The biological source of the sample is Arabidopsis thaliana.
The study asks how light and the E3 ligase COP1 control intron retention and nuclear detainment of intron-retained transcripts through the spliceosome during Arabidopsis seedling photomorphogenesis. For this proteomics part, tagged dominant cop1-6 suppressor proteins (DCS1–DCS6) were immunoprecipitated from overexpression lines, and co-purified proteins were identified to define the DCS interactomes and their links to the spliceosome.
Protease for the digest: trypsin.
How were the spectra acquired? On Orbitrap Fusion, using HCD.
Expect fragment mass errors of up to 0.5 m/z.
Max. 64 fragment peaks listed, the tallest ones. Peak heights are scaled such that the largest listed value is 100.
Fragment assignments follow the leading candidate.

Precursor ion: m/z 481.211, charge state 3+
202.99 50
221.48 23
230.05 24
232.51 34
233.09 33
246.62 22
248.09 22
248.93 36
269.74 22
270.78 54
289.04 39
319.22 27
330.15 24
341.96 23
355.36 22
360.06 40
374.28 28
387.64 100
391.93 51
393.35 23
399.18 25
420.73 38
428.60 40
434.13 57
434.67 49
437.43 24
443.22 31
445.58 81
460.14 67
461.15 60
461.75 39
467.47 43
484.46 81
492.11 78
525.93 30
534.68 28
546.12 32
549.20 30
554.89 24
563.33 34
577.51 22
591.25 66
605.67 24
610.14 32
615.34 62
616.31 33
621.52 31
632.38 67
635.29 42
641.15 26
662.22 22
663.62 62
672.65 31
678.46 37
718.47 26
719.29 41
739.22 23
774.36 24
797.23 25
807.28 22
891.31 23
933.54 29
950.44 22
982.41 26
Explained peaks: {"289.04": "y3 +GGR", "460.14": "y5 +NG", "950.44": "y11", "672.65": "y14++ +EQH", "492.11": "b4", "246.62": "b4++", "549.20": "b5 +G", "434.13": "b9++", "982.41": "b10 +D", "577.51": "b12++ +NG", "605.67": "b13++ +G"}
Likeliest peptide: PEQHGGGFGDNGGGR, confident, 99%
Modifications: none; Bonds covered: 7 of 14; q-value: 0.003; Neutral mass: 1440.611 Da; Stretches of unproven order: E2-H4, G6-G9, N11-G12, G14-R15